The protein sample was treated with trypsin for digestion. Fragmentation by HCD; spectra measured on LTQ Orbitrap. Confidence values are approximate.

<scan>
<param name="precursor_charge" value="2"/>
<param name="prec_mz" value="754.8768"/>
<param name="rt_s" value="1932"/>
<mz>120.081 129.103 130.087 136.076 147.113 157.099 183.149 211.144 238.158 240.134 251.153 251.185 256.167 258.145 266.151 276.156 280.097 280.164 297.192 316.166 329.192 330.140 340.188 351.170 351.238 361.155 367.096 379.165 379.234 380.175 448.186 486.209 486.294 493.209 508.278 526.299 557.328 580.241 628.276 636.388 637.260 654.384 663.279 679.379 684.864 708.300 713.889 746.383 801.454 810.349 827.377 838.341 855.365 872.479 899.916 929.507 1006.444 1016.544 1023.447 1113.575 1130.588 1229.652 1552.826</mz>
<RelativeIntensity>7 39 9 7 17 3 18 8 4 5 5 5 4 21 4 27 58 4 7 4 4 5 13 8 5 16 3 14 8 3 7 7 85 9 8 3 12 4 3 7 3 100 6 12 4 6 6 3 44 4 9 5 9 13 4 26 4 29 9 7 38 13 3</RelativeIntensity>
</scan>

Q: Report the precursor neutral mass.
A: That works out to 1507.739 Da: (m/z − 1.00728) × 2.

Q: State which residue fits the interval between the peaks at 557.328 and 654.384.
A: Gap: 97.056 | Match: proline (P) | Residue mass: 97.053

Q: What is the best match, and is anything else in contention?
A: C[Trioxidation]KVNSGAFPAPIEK
Certainty: 90%

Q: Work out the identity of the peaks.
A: {"imm. F": 120.081, "y_1-H2O": 129.103, "y_1-NH3": 130.087, "y_1": 147.113, "internal PI-CO": 183.149, "internal PI": 211.144, "y_2-H2O": 258.145, "internal PAP": 266.151, "y_2": 276.156, "b_2": 280.097, "internal AFP": 316.166, "internal NSGA": 330.140, "internal PIE": 340.188, "a_3": 351.170, "b_3-H2O": 361.155, "b_3": 379.165, "internal PAPI": 379.234, "y_4": 486.294, "b_4": 493.209, "internal PAPIE": 508.278, "y_5": 557.328, "b_5": 580.241, "b_6": 637.260, "y_6": 654.384, "y_13 2+": 679.379, "b_7": 708.300, "y_7": 801.454, "a_8": 827.377, "b_8-NH3": 838.341, "b_8": 855.365, "y_9": 929.507, "b_10-NH3": 1006.444, "y_10": 1016.544, "b_10": 1023.447, "y_11": 1130.588, "y_12": 1229.652}